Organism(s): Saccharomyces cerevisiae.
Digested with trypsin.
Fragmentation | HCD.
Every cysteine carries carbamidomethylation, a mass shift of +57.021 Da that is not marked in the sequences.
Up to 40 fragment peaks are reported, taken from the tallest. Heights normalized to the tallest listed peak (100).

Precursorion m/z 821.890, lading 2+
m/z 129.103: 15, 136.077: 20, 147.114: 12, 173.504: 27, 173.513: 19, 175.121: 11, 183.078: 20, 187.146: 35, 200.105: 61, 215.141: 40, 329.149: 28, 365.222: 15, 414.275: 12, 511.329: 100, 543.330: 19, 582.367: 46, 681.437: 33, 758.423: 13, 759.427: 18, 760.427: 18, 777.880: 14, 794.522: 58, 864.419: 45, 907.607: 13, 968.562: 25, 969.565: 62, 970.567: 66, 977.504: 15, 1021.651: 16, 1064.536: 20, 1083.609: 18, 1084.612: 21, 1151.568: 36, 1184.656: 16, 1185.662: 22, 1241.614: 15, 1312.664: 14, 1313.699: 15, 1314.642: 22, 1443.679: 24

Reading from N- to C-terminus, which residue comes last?
K = lysine.

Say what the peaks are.
- y1, 147.11
- y7, 864.42
- y8, 977.50
- y9, 1064.54
- y10, 1151.57
- y11, 1314.64
- y12, 1443.68
- b2, 200.11
- b3, 329.15
- y1-H2O, 129.10
- b2-NH3, 183.08
- imm. Y, 136.08

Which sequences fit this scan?
AQEYSSISWDDTLK (prob. 99%)

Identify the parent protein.
Actin-interacting protein 1 (AIP1, P46680), residues 383 to 396.

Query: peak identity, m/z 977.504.
m/z 977.504 = y8; the last 8 residues (ISWDDTLK), charge 1+.